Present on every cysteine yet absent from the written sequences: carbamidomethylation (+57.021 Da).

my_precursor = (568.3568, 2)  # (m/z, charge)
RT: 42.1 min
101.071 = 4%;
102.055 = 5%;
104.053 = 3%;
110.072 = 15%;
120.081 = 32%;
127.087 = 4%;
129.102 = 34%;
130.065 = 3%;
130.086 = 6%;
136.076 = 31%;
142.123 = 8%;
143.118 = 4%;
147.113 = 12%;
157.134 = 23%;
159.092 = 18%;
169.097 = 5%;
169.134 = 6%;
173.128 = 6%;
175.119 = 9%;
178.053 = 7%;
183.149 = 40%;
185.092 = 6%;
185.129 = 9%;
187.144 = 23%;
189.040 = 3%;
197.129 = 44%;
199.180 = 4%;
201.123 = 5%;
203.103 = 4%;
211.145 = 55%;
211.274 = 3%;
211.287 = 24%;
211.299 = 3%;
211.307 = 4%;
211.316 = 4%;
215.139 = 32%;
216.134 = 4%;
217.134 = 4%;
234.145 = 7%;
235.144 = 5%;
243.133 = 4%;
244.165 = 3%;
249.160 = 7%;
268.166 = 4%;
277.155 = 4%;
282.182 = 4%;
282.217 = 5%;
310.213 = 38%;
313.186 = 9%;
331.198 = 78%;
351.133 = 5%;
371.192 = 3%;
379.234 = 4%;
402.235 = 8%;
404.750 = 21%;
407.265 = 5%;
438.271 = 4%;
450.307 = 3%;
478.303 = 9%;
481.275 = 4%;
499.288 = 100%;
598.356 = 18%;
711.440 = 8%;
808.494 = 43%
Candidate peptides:
* ITIPLVPAPSK, 0.99
Precursor error: -1.9 ppm
Share of listed intensity explained: 67%
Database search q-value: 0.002
Neutral mass: 1134.699 Da
Termini: one end was not made by the enzyme
Order not shown by the fragments: I1-T2
Fragment ions:
129.102 y1-H2O+
130.086 y1-NH3+
147.113 y1+
169.097 internal-PA
183.149 internal-IP-CO
185.092 internal-PS
187.144 a2+
197.129 b2-H2O+
211.145 internal-IP
215.139 b2+
216.134 y2-H2O+
234.145 y2+
268.166 internal-VPA
310.213 b3-H2O+
313.186 y3-H2O+
331.198 y3+
402.235 y4+
404.750 y8++
407.265 b4-H2O+
478.303 internal-PLVPA
481.275 y5-H2O+
499.288 y5+
598.356 y6+
711.440 y7+
808.494 y8+

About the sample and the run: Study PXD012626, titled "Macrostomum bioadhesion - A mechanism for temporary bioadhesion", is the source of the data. The specimen is from Macrostomum lignano. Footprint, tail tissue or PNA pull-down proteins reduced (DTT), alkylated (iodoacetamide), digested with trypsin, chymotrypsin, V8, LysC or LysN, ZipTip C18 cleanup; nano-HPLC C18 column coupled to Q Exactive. Digest: trypsin. Instrument and fragmentation method: Q Exactive, HCD.